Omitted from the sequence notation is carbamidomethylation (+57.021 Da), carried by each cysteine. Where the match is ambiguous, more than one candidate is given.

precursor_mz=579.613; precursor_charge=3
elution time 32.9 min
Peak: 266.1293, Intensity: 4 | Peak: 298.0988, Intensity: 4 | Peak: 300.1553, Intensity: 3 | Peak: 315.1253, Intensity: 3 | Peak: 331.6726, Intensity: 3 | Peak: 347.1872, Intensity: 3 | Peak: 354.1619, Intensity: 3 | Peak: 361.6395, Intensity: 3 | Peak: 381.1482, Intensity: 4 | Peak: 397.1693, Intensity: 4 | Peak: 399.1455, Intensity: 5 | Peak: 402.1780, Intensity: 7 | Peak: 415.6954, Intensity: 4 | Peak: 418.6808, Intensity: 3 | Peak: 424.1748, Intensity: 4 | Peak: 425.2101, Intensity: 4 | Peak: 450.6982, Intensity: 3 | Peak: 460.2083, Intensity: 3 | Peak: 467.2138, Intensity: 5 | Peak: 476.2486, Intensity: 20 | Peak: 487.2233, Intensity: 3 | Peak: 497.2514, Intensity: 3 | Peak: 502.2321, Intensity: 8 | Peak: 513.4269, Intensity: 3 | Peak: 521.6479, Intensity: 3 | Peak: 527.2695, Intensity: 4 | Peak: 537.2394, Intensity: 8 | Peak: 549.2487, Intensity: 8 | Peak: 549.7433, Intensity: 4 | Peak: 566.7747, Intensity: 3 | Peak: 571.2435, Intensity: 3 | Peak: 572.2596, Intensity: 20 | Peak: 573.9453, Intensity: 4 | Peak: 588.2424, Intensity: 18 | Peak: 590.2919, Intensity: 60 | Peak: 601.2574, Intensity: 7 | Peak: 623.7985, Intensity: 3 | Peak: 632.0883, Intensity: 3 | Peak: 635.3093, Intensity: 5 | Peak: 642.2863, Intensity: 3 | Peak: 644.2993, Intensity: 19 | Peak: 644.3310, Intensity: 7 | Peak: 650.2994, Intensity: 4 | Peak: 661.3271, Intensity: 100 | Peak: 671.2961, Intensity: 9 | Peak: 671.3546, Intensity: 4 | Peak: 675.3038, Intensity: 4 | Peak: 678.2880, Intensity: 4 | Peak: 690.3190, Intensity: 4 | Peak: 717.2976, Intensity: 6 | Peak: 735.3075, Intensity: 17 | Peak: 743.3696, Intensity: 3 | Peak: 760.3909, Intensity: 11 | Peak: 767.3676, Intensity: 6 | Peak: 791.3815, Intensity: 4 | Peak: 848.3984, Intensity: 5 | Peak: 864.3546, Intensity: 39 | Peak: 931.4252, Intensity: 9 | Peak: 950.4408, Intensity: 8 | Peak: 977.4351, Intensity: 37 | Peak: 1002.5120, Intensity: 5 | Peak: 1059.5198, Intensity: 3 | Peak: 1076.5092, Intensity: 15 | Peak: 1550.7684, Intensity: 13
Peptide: GETYHFELVANETAR
Probability: 0.99
Mods: none
Molecular formula: C76H113N21O26
Calculated monoisotopic mass: 1735.8166 Da
Explained intensity: 66%
Bond coverage: 8 of 14
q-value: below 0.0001
Protein: 6,7-dimethyl-8-ribityllumazine synthase 2 (ribH2, Q9A8J4)
Location: 80-94
Species: Caulobacter vibrioides
Residues whose order the peaks leave open: G1-E2, T3-H5, E12-R15
Marked peaks: internal TYH at 402.1780 | y(4)+ at 476.2486 | internal TYHF at 549.2487 | precursor-NH3+++ at 573.9453 | b(5)+ at 588.2424 | y(5)+ at 590.2919 | y(11)-NH3++ at 635.3093 | y(6)-NH3+ at 644.2993 | y(6)+ at 661.3271 | b(6)-H2O+ at 717.2976 | b(6)+ at 735.3075 | y(7)-NH3+ at 743.3696 | y(7)+ at 760.3909 | y(13)-NH3++ at 767.3676 | b(7)+ at 864.3546 | b(8)+ at 977.4351 | y(9)+ at 1002.5120 | b(9)+ at 1076.5092 | y(13)+ at 1550.7684

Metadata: The sample under study is from Caulobacter vibrioides NA1000. The sample: strain: NA1000; material: whole cells. Protease for the digest: trypsin. Data acquired on timsTOF Pro.